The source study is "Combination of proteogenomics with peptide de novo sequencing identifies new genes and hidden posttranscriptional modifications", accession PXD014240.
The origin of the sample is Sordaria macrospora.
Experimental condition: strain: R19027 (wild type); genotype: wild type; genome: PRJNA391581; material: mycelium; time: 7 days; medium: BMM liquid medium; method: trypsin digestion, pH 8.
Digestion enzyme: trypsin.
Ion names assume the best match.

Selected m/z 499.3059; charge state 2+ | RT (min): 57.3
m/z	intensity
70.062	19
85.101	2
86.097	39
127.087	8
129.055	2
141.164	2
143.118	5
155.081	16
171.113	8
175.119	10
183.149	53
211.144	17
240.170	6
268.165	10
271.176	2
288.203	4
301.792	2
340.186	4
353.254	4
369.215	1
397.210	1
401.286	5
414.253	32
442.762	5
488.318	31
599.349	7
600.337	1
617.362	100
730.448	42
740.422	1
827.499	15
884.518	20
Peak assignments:
175.12: y1
288.20: y2
401.29: y3
488.32: y4
617.36: y5
730.45: y6
827.50: y7
414.25: y7²⁺
884.52: y8
442.76: y8²⁺
171.11: b2
268.17: b3
271.18: y2-NH3
599.35: y5-H2O
600.34: y5-NH3
143.12: a2
240.17: a3
127.09: int GP-CO
155.08: int GP
183.15: int PI-CO
211.14: int PI
340.19: int PIE
397.21: int GPIE
86.10: immonium L/I
Sequence: LGPIESILR (99%)
Modifications: none
Precursor mass error: +0.5 ppm
Matched intensity: 93%
Source protein: cAMP-dependent protein kinase regulatory subunit (SMACR_03233, A0A8S9A2G6)
Taxon: Sordaria macrospora